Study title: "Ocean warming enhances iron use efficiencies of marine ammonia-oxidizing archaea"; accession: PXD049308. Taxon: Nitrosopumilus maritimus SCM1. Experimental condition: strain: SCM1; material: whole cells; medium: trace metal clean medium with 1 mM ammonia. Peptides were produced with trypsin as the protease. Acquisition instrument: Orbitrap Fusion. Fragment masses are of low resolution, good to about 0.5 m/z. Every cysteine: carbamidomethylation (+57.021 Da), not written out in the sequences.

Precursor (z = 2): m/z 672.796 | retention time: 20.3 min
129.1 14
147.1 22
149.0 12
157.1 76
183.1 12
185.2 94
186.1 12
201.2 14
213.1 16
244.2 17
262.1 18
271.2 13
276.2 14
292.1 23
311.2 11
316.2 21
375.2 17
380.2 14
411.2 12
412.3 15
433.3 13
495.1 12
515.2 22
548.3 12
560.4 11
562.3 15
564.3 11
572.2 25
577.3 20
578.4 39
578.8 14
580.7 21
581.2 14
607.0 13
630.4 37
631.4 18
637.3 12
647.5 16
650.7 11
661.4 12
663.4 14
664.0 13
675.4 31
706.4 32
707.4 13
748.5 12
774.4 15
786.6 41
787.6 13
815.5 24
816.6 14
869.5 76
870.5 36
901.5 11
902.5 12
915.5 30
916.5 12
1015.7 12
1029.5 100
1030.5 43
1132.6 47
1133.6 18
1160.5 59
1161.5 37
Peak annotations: y1-H2O+ = 129.1 | y1+ = 147.1 | a2+ = 157.1 | b2+ = 185.2 | y2+ = 262.1 | b3+ = 316.2 | y3+ = 375.2 | y8++ = 515.2 | y5+ = 577.3 | y10++ = 637.3 | precursor-H2O++ = 664.0 | y6+ = 706.4 | y6+ isotope = 707.4 | y7+ = 869.5 | y7+ isotope = 870.5 | y8+ = 1029.5 | y8+ isotope = 1030.5 | y9+ = 1160.5 | y9+ isotope = 1161.5
Likeliest peptide: ALMCYESDIDK [confident, 99%]
PTMs: only the fixed ones; Bond coverage: 9 of 10; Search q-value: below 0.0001; Source protein: Uncharacterized protein (Nmar_0752, A9A4F9); Taxon: Nitrosopumilus maritimus; Measured neutral mass: 1343.577 Da; Order not shown by the fragments: S7-D8